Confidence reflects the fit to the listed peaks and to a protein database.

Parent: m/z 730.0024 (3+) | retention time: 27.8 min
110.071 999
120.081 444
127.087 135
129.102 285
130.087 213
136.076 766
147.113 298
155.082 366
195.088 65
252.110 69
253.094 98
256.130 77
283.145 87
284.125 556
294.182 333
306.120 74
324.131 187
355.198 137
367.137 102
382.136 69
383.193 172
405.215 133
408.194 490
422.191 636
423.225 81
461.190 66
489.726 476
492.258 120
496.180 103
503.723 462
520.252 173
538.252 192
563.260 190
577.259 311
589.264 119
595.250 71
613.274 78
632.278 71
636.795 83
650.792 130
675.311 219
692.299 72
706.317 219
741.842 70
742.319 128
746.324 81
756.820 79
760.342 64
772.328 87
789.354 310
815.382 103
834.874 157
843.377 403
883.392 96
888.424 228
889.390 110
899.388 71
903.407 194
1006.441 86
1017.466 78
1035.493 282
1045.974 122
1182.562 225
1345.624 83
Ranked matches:
#1 PGEVHGEHYFFVNHDEFK	0.99
Mods: none
Chemical formula: C102H134N26O29
Calculated monoisotopic mass: 2186.9810 Da
Error: +2.0 ppm
Neutral mass: 2186.985 Da
Assigned peaks:
110.071,H immonium
136.076,Y immonium
422.191,b8++
284.125,b3
503.723,b9++
120.081,F immonium
843.377,b8
155.082,b2
294.182,y2
577.259,b10++
789.354,y6
147.113,y1
129.102,y1-H2O
1035.493,y8
888.424,y7
1182.562,y9
706.317,b7
675.311,y5
130.087,y1-NH3
903.407,y14++
538.252,y4
324.131,internal-HGE
520.252,b5
383.193,b4
834.874,y13++
355.198,a4
127.087,a2
405.215,y3-H2O
650.792,b11++
1045.974,y17++
492.258,a5
815.382,a8
496.180,internal-NHDE
367.137,internal-NHD
253.094,internal-HD
883.392,b15++
772.328,y6-NH3
1006.441,b9
1345.624,y10
423.225,y3
1017.466,y16++
256.130,a3
306.120,internal-HGE-H2O
741.842,y11++
382.136,internal-HDE
252.110,internal-NH
461.190,internal-HGEH
195.088,internal-HG

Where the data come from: The peptides result from digestion with trypsin. Ions fragmented via HCD.